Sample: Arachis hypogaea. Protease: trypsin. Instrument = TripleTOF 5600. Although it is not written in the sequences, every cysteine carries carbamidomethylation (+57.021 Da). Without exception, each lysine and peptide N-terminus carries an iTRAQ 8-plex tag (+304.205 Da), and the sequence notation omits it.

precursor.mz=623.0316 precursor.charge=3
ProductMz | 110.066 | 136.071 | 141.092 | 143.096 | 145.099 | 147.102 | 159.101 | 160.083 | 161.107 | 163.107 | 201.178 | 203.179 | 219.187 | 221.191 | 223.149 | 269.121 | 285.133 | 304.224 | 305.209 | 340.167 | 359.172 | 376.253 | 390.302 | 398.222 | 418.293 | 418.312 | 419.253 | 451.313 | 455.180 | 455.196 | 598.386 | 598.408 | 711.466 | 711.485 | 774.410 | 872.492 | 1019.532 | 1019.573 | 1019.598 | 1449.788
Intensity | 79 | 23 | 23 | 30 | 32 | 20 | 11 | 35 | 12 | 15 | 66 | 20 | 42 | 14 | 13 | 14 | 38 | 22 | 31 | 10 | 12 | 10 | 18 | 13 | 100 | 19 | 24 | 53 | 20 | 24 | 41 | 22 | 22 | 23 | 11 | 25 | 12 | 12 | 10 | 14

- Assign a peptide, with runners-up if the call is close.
  LPGNADFHLFK - 99%

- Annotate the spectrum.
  [(269.12, "int PGN"), (305.21, "whole tag"), (390.30, "a1"), (418.29, "b1"), (451.31, "y1"), (598.39, "y2"), (711.47, "y3"), (872.49, "b6"), (1019.53, "b7"), (1449.79, "y10")]

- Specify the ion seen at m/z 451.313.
  The m/z 451.313 peak is y1, meaning the last residue (K), charge 1+.

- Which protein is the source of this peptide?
  Eukaryotic translation initiation factor isoform 4E (eIF(iso)4E, A0A445AGS0), residues 80 to 90 (shared; other genes: 1).